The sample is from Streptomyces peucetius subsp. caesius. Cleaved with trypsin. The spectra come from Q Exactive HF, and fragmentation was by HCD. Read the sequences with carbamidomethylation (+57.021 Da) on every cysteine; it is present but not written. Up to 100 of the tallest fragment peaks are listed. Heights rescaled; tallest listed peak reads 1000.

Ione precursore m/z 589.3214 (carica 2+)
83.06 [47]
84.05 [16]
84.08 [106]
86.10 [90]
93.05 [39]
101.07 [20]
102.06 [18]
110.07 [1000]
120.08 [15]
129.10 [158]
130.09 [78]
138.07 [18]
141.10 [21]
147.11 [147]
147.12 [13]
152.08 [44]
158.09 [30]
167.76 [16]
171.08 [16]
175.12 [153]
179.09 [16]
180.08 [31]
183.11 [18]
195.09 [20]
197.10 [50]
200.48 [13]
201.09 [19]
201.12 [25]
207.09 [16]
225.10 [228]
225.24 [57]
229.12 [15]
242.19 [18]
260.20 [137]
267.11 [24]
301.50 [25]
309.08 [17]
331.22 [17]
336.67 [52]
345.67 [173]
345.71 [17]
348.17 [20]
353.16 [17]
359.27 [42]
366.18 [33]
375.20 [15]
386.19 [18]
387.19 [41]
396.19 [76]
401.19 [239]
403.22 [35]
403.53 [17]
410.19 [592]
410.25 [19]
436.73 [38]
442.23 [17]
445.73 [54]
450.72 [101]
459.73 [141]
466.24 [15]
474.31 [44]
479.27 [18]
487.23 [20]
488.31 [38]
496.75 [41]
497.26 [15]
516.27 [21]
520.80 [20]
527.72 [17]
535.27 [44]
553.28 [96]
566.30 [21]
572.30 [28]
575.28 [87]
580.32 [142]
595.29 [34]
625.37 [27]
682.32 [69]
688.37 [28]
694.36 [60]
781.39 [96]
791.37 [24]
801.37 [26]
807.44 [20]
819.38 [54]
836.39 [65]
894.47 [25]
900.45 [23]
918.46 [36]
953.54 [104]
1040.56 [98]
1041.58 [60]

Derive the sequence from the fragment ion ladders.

The precursor ion (m/z 589.3214, charge 2+) has a neutral mass of 1176.628 Da.

Stepping through the y ions from the C-terminus, beginning from water plus a proton (19.018):
y1 147.11: +128.09 = K
y2 260.20: +113.09 = L/I
y3 359.27: +99.07 = V
y4 488.31: +129.04 = E
y5 625.37: +137.06 = H
y? 953.54: +328.17 = an unassigned stretch
y? 1040.56: +87.02 = S
Between the last y ion and the whole peptide (MH+): 137.08 = H

b fragments, read from the N-terminus, starting with one proton (1.007):
b2 225.10: +224.09 = tentatively H + S, order unknown
b? 353.16: +128.06 = tentatively Q, or A + G, order unknown
b? 553.28: +200.12 = tentatively L/I + S, or T + V, order unknown
b? 819.38: +266.10 = tentatively E + H, order unknown
b? 918.46: +99.08 = V
Delta mass, final b ion to full peptide (MH+ minus water): 241.16 = tentatively K + L/I, order unknown

From these steps alone: HS[gap 128.06][gap 200.12]HEVLK. Mass does not tell L from I, so L stands for either.

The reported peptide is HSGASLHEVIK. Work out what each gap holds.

The gap of 128.06 is GA, calculated 128.059.
The gap of 200.12 is SL, calculated 200.116.
Peptide mass: 1176.625 Da (calculated).

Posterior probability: 99%
Assignments: 147.11 (y1+); 260.20 (y2+); 359.27 (y3+); 488.31 (y4+); 625.37 (y5+); 953.54 (y9+); 1040.56 (y10+); 520.80 (y10++); 225.10 (b2+); 353.16 (b4+); 553.28 (b6+); 345.67 (b7++); 819.38 (b8+); 410.19 (b8++); 918.46 (b9+); 459.73 (b9++); 516.27 (b10++); 129.10 (y1-H2O+); 130.09 (y1-NH3+); 242.19 (y2-H2O+); 207.09 (b2-H2O+); 535.27 (b6-H2O+); 336.67 (b7-H2O++); 801.37 (b8-H2O+); 401.19 (b8-H2O++); 900.45 (b9-H2O+); 450.72 (b9-H2O++); 197.10 (a2+); 580.32 (precursor-H2O++); 183.11 (int SL-H2O); 201.12 (int SL); 229.12 (int EV); 267.11 (int HE); 348.17 (int HEV-H2O); 366.18 (int HEV); 479.27 (int LHEV); 84.05 (E-H2O immonium); 84.08 (K-NH3 immonium); 86.10 (L/I immonium); 102.06 (E immonium); 110.07 (H immonium)